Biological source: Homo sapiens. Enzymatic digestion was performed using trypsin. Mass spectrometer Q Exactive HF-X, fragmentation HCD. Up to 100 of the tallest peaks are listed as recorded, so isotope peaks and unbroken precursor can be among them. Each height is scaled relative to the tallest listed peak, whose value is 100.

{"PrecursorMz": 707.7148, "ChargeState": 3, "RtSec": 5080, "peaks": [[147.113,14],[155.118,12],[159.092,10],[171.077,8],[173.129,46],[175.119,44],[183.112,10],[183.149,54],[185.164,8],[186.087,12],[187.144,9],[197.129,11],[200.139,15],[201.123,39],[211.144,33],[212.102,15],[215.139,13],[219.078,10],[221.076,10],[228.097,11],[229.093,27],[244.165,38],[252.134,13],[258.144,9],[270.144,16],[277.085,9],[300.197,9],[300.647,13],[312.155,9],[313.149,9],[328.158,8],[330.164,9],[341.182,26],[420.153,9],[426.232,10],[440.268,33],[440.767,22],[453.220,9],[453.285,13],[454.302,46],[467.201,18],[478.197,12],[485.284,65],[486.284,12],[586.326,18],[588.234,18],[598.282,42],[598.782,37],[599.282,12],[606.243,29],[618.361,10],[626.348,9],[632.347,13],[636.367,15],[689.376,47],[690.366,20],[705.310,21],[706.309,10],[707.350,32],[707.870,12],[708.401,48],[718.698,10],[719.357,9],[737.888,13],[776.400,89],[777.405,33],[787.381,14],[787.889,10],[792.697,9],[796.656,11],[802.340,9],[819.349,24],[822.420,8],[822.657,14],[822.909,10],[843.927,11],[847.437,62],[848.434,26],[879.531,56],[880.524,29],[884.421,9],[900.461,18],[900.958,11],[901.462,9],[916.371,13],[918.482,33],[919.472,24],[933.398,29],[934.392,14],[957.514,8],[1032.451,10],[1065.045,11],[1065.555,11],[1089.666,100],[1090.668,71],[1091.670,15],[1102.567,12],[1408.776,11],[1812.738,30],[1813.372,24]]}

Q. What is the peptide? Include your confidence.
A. M(+15.99)EDTLVNNVPLPNTLPLPK [high]

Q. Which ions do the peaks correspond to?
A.
  1089.666 y10
  1090.668 y10 isotope
  879.531 y8
  454.302 y4
  244.165 y2
  440.268 y8++
  606.243 b5
  933.398 b8
  819.349 b7
  440.767 y8++ isotope
  705.310 b6
  588.234 b5-H2O
  636.367 internal-PLPNTL
  1091.670 y10 2nd isotope
  147.113 y1
  916.371 b8-NH3
  426.232 internal-LPNT
  706.309 b6 isotope
  313.149 internal-PNT
  277.085 b2
  330.164 internal-DTL
  312.155 internal-DTL-H2O